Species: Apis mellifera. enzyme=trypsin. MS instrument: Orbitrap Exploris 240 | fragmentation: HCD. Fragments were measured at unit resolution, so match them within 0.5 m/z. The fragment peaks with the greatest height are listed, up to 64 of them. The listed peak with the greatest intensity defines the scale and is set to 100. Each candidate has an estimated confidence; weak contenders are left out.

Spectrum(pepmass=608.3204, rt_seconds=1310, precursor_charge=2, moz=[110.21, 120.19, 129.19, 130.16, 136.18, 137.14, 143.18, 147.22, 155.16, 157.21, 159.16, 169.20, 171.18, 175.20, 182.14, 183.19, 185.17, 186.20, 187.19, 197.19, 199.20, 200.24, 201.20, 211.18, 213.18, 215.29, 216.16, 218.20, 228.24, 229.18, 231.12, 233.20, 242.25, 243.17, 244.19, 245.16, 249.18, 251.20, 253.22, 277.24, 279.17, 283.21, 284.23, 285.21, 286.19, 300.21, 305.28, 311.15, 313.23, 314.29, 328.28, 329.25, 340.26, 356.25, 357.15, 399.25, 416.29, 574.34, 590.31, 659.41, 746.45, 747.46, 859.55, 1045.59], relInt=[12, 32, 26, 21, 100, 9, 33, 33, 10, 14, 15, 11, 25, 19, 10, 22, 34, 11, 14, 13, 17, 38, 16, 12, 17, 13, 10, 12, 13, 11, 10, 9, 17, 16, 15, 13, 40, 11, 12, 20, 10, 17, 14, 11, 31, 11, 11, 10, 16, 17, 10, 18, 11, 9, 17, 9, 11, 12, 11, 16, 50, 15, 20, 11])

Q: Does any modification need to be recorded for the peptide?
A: None.

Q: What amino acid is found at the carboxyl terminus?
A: R, that is, arginine.

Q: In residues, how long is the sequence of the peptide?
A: The peptide is 12 residues long.

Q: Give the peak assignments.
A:
- 175.20: y1 +R
- 416.29: y3 +LQ
- 659.41: y6 +GGE
- 746.45: y7 +S
- 859.55: y8 +L
- 1045.59: y10 +DA
- 171.18: b2 +GI
- 286.19: b3 +D
- 357.15: b4 +A
- 157.21: y1-H2O
- 399.25: y3-NH3
- 143.18: a2
- 329.25: a4
- 747.46: y7 13C

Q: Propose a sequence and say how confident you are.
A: GIDALSGGELQR
Assignment confidence: 99%

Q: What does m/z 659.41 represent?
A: The signal at m/z 659.41 is annotated y6: the last 6 residues (GGELQR), charge 1+.

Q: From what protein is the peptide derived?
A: ATP-binding cassette sub-family E member 1 (551235, A0A7M7GYE0), residues 221 to 232.

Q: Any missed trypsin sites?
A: None were missed.